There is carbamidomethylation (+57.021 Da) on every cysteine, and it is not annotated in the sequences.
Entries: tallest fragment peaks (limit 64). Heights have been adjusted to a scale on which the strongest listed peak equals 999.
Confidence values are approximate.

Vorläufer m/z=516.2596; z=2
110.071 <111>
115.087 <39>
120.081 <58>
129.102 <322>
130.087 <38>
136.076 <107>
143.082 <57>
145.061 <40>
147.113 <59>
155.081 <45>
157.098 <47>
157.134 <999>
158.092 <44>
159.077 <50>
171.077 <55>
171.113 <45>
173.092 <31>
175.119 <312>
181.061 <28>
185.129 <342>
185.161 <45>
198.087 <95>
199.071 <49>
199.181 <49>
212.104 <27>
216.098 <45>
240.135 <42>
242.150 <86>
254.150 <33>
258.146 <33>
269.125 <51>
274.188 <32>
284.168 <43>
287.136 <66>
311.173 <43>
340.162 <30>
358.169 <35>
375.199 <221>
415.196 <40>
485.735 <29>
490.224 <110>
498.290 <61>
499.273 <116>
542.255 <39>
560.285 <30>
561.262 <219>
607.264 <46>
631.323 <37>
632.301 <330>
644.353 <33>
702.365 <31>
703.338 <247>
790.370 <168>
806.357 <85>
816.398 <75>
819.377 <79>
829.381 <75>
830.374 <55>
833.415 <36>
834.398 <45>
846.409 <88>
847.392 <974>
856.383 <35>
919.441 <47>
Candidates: {"ALGSAAADAQ[+0.9840]R": "very high"}
Molecular formula: C41H70N14O17
Theoretical neutral mass: 1030.5043 Da
Precursor error: +0.3 ppm
Explained intensity: 68%
Cleavages seen: 8 of 10
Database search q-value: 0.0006
Taxon: Homo sapiens
Residues whose order the peaks leave open: A1-L2, A9-Q10
Peak labels: int(AA-CO) at 115.087, int(AA) at 143.082, int(GS) at 145.061, a(2) at 157.134, y(1)-NH3 at 158.092, int(SA) at 159.077, int(LG) at 171.113, y(1) at 175.119, b(2) at 185.129, int(GSA-H2O) at 198.087, int(GSA) at 216.098, int(LGS-H2O) at 240.135, b(3) at 242.150, int(LGS) at 258.146, y(2)-NH3 at 287.136, b(4)-H2O at 311.173, y(3)-NH3 at 358.169, y(3) at 375.199, y(9)-H2O^2 at 415.196, y(4) at 490.224, y(5) at 561.262, y(6) at 632.301, y(7) at 703.338, y(8) at 790.370, y(9)-H2O at 829.381, y(9) at 847.392

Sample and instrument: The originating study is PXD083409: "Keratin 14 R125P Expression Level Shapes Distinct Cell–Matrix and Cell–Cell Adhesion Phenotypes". Material from Homo sapiens was analysed. Conditions of this sample: material: integrin adhesion complexes from keratinocytes; time: 72 h culture; extract: DTBP-crosslinked integrin adhesion complex isolation, in-gel trypsin digestion. The peptides result from digestion with trypsin. The peptides were measured on Q Exactive HF.